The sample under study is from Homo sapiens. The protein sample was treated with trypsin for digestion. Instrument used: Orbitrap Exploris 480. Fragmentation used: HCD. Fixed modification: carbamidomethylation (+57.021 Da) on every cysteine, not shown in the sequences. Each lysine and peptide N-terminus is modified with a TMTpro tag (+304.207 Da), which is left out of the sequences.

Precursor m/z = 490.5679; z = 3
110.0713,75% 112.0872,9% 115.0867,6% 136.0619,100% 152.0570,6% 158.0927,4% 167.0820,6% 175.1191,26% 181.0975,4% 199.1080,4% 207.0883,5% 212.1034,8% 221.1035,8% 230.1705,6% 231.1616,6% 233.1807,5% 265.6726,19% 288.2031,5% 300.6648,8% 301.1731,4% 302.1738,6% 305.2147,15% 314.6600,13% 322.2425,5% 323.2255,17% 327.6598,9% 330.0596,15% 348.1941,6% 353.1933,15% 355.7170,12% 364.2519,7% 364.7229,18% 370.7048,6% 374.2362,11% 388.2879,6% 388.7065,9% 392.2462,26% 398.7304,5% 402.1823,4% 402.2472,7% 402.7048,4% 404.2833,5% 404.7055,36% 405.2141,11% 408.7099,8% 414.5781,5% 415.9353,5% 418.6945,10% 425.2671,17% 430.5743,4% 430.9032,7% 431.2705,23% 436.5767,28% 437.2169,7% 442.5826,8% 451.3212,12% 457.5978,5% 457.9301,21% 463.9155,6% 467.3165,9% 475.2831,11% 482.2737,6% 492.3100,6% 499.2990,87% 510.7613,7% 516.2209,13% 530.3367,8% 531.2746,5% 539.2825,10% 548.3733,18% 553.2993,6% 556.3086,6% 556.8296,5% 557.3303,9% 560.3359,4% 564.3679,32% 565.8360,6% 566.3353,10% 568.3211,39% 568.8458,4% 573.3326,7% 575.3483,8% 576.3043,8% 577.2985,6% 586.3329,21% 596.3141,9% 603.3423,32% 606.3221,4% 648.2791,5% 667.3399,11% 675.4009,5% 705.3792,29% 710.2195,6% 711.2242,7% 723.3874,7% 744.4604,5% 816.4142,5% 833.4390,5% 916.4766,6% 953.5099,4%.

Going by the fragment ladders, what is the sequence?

The neutral mass calculated from the precursor m/z 490.5679 and charge 3+ is 1468.682 Da.

y series, read from the C-terminus, starting from water plus a proton (19.018):
y1 175.1191: +156.1013 = R
y2 288.2031: +113.0840 = L/I
y3 402.2472: +114.0441 = N
y4 499.2990: +97.0518 = P
Mass difference, last y ion to MH+: 970.39 = a stretch of undetermined residues

b ladder (N-terminus first), start = proton (1.007):
b1 392.2462: +391.2389 = S with the terminal +304.21
b2 539.2825: +147.0363 = M(+15.99)
b3 667.3399: +128.0574 = Q

Given the precursor mass, the b ion at 667.3399 and the y ion at 499.2990 break bonds that are 304.06 apart: a stretch of undetermined residues

Together the steps give SM(+15.99)Q<gap 304.06>PNLR, with each open stretch written as its mass. I and L are not distinguished.

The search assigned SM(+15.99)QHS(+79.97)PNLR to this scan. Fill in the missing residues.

The gap of 304.06 is HS(+79.97), calculated 304.057.
Whole peptide: calculated 1468.682 Da, measured 1468.682.

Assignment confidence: high, 99%
Labelled peaks:
110.0713,Imm-H
112.0872,Imm-R-NH3
158.0927,y1-NH3
175.1191,y1
288.2031,y2
305.2147,cleaved tag
353.1933,y6-H3PO4++
364.2519,a1
392.2462,b1
402.1823,y6++
402.2472,y3
402.7048,b4++
437.2169,b5-H3PO4++
475.2831,b2-CH4SO
482.2737,y4-NH3
499.2990,y4
539.2825,b2
568.3211,y5-H3PO4
603.3423,b3-CH4SO
667.3399,b3
705.3792,y6-H3PO4
833.4390,y7-H3PO4